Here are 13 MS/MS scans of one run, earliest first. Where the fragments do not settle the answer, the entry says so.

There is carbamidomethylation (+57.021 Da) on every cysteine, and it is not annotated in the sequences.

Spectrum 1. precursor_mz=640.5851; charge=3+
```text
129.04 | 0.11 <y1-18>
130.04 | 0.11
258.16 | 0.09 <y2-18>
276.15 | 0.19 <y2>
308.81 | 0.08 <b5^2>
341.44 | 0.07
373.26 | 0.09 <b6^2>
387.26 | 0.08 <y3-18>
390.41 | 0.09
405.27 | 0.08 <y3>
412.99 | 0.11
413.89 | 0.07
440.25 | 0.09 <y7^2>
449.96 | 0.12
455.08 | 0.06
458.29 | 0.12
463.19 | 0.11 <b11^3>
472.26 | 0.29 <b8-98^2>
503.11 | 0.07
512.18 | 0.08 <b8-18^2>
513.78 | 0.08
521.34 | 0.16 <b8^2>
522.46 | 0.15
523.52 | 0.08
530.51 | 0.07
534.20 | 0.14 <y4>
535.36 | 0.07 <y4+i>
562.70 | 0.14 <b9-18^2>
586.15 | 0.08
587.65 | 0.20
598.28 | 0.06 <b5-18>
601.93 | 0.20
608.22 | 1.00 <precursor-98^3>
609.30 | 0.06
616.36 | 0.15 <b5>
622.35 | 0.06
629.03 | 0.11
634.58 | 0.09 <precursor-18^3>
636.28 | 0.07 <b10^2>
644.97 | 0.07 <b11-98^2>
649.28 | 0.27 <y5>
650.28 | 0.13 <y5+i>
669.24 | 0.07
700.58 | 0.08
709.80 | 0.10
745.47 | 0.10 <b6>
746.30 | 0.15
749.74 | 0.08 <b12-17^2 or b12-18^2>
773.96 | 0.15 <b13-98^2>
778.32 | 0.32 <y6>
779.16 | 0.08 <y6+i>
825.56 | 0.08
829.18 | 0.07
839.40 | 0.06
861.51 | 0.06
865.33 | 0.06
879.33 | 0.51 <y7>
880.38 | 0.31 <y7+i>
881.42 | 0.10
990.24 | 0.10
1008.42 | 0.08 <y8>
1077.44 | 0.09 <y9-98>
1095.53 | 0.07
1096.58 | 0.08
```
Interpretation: KRSEDES(+79.97)ETEDEEEK
Confidence: high, 95%
Modified residues: phosphorylation on S7 | Precursor mass error: +0.9 ppm | Precursor neutral mass: 1918.733 Da | Order not fixed by the main ion series: K1-D5, E14-K15

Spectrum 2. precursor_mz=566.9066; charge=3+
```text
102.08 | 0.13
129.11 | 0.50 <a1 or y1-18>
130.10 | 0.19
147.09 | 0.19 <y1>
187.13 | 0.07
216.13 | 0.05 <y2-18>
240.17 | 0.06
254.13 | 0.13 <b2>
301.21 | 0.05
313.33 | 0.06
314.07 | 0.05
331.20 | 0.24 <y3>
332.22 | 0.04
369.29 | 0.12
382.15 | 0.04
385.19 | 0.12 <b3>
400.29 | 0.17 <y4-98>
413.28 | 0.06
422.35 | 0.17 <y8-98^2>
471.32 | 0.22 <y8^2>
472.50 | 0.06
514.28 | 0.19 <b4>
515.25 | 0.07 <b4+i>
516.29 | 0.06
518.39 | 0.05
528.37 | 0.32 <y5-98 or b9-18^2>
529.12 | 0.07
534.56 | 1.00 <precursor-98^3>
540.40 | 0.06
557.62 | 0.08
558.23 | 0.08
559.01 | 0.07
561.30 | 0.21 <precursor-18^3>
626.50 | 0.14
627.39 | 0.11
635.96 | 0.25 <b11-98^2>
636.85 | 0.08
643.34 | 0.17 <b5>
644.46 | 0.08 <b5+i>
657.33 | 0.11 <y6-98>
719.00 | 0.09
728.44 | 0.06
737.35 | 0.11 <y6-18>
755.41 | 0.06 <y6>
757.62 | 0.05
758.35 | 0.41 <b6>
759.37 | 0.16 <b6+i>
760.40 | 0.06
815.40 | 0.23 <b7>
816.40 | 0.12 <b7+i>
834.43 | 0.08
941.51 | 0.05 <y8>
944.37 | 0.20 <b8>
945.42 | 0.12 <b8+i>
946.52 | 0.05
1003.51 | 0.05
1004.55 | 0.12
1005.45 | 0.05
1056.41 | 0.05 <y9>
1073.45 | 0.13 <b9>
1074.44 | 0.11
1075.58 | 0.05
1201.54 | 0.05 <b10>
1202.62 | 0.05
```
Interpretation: RPMEEDGEEKS(+79.97)PSK
Confidence: high, 95%
Modified residues: phosphorylation on S11 | Precursor mass error: +0.7 ppm | Precursor neutral mass: 1697.698 Da | Order not fixed by the main ion series: R1-P2, P12-S13

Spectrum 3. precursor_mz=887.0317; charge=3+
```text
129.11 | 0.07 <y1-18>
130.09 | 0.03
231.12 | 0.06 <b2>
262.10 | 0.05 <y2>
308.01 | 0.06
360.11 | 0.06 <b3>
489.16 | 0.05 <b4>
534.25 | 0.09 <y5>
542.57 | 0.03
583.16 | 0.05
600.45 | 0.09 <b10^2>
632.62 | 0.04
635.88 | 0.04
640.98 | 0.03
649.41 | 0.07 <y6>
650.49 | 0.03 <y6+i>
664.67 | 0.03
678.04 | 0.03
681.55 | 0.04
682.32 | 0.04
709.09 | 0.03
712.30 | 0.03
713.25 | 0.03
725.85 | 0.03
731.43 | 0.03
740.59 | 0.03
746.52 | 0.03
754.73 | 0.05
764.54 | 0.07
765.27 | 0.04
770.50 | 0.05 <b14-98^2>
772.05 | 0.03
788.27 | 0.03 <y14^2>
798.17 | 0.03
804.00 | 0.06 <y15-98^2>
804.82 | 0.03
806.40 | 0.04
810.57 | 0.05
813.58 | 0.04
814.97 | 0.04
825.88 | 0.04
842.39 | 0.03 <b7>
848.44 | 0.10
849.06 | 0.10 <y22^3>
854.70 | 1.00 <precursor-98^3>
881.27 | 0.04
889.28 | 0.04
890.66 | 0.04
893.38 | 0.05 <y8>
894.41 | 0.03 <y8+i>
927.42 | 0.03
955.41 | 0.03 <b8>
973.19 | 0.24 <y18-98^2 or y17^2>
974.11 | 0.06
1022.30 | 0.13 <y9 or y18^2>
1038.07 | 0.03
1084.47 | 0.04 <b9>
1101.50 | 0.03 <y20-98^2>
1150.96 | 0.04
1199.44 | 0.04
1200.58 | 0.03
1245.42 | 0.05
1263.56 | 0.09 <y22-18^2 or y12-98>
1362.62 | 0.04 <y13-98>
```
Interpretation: DDEEKPKIEDVGS(+79.97)DEEDDSGKDK
Confidence: high, 95%
Modified residues: phosphorylation on S13 | Precursor mass error: +1.0 ppm | Precursor neutral mass: 2658.073 Da | Order not fixed by the main ion series: K5-K7, V11-E15, E16-D17, S19-K21, D22-K23

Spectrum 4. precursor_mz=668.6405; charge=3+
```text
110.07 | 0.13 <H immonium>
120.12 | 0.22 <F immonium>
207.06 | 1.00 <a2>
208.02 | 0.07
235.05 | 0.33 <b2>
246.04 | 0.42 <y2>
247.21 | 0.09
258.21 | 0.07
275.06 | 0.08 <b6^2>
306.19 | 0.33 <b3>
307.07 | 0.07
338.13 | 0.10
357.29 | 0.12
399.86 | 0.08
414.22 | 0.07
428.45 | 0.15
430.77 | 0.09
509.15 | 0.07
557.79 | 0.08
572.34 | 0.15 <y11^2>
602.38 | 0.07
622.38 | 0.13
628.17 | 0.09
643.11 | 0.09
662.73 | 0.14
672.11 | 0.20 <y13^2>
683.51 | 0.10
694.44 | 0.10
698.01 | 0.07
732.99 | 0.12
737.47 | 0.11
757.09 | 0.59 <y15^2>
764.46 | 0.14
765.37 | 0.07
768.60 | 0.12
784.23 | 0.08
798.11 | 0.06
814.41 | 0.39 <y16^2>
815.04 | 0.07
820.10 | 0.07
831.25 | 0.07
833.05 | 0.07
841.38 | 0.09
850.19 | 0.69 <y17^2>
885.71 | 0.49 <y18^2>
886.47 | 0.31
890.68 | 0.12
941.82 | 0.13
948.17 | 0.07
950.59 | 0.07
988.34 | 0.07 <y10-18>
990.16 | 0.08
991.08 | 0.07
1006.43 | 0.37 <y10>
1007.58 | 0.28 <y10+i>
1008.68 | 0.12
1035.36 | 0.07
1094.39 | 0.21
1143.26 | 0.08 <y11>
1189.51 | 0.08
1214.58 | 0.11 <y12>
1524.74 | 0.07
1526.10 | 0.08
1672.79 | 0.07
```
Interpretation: SFAAN(+0.98)GIQAHPESSTGSDAR
Confidence: high, 85%
Modified residues: deamidation on N5 | Precursor mass error: +0.8 ppm | Precursor neutral mass: 2002.900 Da | Order not fixed by the main ion series: S1-F2, P11-D18, A19-R20

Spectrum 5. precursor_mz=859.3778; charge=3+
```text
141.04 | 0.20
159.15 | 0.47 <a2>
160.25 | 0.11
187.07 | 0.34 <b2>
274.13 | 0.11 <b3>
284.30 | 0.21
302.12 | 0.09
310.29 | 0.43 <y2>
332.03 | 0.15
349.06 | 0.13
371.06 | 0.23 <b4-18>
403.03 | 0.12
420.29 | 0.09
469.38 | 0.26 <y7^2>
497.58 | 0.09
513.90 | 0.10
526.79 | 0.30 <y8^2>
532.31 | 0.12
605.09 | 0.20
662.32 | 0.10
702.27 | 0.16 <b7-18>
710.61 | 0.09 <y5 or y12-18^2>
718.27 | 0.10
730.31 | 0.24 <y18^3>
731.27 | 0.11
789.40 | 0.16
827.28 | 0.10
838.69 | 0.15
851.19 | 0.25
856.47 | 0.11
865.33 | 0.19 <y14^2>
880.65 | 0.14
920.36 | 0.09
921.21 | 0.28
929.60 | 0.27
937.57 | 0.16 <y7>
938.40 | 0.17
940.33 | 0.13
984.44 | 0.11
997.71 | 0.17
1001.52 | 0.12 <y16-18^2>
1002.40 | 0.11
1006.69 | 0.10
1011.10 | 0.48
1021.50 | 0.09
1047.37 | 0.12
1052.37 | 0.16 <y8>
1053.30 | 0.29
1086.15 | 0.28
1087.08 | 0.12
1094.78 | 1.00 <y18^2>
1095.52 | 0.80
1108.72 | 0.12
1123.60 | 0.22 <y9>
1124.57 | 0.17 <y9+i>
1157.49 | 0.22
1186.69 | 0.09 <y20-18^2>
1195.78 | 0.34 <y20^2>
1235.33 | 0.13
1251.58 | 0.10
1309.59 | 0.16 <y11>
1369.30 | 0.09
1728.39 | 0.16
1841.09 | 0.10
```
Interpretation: GESDPAYQQYQDAAN(+0.98)NLREDYK
Confidence: moderate, 80%
Also possible: GESDPAYQQYQDAANN(+0.98)LREDYK (very low, 5%)
Precursor neutral mass: 2575.112 Da

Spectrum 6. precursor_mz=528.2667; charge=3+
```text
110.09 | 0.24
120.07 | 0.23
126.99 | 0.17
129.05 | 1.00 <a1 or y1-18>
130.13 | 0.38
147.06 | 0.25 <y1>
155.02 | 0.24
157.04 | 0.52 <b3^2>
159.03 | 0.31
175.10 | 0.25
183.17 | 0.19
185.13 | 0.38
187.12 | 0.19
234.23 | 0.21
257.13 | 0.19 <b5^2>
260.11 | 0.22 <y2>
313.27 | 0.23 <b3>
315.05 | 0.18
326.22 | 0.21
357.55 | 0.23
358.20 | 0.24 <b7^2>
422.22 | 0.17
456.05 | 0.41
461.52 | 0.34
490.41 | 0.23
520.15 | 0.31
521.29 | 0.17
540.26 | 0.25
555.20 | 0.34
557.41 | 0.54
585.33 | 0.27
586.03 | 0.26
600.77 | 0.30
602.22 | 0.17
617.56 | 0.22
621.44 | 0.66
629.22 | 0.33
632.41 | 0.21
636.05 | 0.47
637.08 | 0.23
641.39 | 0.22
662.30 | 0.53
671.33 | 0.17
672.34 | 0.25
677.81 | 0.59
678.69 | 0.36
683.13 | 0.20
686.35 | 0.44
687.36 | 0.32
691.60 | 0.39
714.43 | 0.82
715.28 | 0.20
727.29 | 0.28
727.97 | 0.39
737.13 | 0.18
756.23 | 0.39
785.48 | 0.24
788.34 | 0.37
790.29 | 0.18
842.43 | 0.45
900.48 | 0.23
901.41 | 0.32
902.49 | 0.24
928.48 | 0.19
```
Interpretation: RVGLSSDETSSDSLK picked at isotope +2
Confidence: very high, 98%
Modified residues: none | Precursor neutral mass: 1581.778 Da (M+2 peak) | Order not fixed by the main ion series: R1-G3, L4-S5, S6-D7, E8-S13

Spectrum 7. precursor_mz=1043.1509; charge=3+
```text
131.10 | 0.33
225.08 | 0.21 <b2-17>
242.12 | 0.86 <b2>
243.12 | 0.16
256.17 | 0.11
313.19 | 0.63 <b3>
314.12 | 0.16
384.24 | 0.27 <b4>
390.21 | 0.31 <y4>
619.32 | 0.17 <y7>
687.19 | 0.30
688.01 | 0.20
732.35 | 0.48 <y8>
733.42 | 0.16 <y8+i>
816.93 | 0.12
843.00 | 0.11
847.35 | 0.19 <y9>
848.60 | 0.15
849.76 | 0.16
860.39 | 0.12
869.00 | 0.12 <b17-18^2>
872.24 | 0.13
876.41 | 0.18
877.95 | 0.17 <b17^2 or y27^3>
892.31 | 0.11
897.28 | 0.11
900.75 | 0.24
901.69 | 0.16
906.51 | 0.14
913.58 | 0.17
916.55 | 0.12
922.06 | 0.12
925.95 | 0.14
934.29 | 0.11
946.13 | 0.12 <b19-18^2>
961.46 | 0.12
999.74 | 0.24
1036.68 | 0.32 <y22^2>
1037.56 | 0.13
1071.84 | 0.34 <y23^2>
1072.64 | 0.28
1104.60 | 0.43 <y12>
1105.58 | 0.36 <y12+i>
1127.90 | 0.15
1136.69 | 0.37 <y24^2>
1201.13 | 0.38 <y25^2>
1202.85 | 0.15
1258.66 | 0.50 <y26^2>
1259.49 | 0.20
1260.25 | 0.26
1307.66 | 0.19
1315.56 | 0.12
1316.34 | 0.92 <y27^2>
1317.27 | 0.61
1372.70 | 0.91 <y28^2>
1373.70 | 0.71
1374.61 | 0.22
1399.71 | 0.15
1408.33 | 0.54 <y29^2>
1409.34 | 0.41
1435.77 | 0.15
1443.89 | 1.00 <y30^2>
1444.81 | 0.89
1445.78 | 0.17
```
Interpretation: LQAALDDEEAGGRPAMEPGN(+0.98)GSLDLGGDSAGR
Confidence: high, 90%
Modified residues: deamidation on N20 | Precursor mass error: +4.8 ppm | Precursor neutral mass: 3126.431 Da | Order not fixed by the main ion series: L1-Q2, G11-N20, G21-L23, G26-D28, S29-R32

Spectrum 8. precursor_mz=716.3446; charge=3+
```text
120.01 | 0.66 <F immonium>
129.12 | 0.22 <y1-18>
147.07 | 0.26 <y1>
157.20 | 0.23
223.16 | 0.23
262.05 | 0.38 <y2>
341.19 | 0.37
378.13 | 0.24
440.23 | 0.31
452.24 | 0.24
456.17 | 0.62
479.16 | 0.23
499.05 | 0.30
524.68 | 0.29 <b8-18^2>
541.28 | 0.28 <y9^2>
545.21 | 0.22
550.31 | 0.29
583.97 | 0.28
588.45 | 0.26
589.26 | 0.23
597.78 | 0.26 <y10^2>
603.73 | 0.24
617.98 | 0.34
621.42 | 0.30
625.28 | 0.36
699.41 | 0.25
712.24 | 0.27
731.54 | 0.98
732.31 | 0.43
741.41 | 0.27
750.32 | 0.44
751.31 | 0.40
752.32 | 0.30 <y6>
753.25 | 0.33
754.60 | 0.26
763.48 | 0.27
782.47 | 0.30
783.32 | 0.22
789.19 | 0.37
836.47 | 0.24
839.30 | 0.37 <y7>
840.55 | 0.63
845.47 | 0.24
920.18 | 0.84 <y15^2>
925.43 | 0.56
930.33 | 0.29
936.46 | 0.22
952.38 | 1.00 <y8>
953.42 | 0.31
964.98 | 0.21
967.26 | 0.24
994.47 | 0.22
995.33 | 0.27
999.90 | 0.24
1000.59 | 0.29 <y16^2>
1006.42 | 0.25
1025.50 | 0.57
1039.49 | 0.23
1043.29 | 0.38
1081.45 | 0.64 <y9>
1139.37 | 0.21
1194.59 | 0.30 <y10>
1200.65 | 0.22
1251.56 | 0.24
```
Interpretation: FCNRYPN(+0.98)IELSYEVVDK
Confidence: low, 55%
Also possible: FCN(+0.98)RYPNIELSYEVVDK (very low, 20%); FCNR(+0.98)YPNIELSYEVVDK (very low, 10%)
Precursor neutral mass: 2146.012 Da

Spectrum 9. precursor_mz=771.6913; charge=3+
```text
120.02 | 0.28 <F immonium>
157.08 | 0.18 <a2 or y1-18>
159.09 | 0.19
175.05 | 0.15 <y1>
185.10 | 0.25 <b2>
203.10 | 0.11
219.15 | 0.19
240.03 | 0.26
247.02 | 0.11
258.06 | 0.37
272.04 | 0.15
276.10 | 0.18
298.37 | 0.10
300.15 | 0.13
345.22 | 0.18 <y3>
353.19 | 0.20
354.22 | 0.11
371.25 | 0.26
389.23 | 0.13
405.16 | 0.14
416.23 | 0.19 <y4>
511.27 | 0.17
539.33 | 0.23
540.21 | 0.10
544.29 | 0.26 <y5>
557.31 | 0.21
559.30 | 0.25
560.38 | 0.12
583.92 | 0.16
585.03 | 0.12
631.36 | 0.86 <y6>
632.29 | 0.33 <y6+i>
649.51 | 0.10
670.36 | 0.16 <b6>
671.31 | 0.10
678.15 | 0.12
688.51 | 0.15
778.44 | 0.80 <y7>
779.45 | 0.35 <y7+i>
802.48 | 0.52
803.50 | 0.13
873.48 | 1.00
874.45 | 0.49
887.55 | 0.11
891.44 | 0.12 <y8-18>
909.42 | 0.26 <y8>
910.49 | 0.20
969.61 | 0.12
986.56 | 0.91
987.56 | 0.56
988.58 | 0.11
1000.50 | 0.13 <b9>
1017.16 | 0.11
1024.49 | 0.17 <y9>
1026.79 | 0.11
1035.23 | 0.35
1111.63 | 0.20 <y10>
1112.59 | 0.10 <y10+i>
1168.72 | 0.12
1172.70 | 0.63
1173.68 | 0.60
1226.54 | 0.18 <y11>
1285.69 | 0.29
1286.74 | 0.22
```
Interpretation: AILQEN(+0.98)GCLSDSDMFSQAGLR
Confidence: high, 95%
Modified residues: deamidation on N6 | Precursor mass error: +4.7 ppm | Precursor neutral mass: 2312.052 Da | Order not fixed by the main ion series: A1-I2, L3-N6, G7-L9, G19-L20

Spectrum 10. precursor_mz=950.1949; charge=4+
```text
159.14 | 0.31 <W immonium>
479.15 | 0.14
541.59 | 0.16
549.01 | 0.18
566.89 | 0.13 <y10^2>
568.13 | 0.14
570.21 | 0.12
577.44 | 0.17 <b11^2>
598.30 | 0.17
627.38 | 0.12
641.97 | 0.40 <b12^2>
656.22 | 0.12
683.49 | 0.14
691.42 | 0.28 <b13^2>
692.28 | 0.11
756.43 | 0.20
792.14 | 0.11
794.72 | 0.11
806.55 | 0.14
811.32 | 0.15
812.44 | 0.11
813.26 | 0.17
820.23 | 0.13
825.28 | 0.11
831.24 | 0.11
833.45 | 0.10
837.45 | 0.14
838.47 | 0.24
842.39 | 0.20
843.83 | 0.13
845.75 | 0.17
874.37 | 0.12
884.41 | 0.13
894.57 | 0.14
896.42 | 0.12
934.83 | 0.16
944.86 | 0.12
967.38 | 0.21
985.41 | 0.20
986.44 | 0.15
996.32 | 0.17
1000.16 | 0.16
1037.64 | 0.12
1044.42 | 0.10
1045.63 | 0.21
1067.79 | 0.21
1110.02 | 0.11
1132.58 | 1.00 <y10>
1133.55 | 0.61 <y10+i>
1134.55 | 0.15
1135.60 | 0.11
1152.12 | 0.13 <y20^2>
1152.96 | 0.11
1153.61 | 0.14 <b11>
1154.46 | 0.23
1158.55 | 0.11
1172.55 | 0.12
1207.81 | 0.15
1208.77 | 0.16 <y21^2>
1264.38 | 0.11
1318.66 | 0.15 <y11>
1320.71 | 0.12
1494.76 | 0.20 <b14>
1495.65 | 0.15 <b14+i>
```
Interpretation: ADPGRQESLQAEVIPDPMEGEQTWPTEEELSEAK picked at isotope +1
Confidence: high, 90%
Modified residues: none | Precursor neutral mass: 3796.750 Da (M+1 peak) | Order not fixed by the main ion series: A1-A11, P15-T23, P25-K34

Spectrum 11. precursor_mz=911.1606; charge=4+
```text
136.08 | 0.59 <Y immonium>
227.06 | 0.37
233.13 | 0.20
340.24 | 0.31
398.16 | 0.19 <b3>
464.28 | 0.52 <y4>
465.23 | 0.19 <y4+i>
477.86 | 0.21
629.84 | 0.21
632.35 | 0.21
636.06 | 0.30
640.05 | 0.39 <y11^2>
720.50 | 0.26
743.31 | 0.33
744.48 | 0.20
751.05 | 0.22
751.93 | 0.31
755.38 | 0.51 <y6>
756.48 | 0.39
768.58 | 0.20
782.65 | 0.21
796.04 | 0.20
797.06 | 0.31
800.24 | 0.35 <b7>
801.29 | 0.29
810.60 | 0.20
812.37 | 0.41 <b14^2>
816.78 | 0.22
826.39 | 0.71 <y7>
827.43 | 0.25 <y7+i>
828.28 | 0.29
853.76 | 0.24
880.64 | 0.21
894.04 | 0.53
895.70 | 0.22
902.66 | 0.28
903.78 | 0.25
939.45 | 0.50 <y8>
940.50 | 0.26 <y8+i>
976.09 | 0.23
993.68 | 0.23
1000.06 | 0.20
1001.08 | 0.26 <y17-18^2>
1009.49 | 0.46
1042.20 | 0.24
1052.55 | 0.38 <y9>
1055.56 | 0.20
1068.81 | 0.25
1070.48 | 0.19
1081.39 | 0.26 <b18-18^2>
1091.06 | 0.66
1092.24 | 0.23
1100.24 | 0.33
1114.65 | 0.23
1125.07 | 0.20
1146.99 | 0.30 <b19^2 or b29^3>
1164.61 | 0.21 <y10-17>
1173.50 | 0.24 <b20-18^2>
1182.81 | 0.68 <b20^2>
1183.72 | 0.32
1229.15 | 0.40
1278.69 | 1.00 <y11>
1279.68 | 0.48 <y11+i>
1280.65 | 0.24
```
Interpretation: EHMMDGVTTRTFCGTPDY(+79.97)IAPEIIAYQPYGK
Confidence: moderate, 75%
Also possible: EHMMDGVTTRTFCGT(+79.97)PDYIAPEIIAYQPYGK (very low, 15%)
Precursor neutral mass: 3640.613 Da

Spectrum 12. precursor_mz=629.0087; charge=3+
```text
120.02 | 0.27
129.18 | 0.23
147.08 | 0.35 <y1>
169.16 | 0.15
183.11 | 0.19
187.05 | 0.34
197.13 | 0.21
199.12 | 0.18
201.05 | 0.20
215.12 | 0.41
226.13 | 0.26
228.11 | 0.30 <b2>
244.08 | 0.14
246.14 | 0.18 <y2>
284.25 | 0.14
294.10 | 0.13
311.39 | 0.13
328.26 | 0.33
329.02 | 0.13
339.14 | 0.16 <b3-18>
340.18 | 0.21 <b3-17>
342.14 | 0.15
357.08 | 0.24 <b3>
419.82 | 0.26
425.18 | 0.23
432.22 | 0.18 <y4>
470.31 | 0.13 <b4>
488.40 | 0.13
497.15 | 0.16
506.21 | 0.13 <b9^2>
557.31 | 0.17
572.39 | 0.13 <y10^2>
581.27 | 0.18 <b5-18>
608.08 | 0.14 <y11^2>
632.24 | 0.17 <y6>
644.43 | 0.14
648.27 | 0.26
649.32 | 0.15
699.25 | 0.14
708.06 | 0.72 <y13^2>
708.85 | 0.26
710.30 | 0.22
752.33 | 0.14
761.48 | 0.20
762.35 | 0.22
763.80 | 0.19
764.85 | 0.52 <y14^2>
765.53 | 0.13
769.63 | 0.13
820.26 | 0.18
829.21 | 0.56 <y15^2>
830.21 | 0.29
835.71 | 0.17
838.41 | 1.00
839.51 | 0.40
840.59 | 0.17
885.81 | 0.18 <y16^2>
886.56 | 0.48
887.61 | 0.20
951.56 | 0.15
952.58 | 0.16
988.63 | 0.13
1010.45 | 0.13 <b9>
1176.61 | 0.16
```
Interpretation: LNEIEAALRELEAEGVK picked at isotope +1
Confidence: very high, 99%
Modified residues: none | Precursor neutral mass: 1884.004 Da (M+1 peak) | Order not fixed by the main ion series: E5-A6, L8-R9, E10-L11, E12-A13, E14-G15

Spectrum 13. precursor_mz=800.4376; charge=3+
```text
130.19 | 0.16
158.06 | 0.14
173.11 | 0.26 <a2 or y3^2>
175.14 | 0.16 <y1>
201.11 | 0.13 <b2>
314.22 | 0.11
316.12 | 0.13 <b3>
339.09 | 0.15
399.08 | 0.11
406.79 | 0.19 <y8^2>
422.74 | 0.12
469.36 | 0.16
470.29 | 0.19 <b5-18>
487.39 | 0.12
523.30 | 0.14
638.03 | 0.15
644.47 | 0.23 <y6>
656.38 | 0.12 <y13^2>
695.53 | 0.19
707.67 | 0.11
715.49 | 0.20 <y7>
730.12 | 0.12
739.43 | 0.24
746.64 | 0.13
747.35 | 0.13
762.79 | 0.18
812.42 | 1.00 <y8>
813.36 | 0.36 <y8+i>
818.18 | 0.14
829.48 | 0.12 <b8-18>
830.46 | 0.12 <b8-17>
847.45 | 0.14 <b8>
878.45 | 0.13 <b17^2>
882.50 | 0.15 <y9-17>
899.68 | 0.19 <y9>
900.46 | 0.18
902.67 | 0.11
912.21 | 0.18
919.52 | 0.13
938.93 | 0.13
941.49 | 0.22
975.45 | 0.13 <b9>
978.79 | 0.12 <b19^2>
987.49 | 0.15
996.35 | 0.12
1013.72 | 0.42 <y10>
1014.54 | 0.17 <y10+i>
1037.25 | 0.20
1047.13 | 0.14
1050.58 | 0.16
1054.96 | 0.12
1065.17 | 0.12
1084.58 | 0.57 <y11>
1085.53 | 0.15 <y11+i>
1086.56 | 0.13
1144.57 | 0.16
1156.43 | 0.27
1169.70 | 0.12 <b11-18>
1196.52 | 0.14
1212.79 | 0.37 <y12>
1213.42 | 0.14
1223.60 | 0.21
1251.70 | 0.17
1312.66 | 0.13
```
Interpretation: SIDN(+0.98)GIFVQLVQANSPASLVGLR
Confidence: low, 45%
Also possible: SIDNGIFVQ(+0.98)LVQANSPASLVGLR (very low, 10%)
Precursor neutral mass: 2398.291 Da

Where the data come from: Origin (species): Homo sapiens. Digestion: trypsin. These are HCD spectra acquired on Orbitrap Eclipse. Fragments were measured at unit resolution, so match them within 0.5 m/z.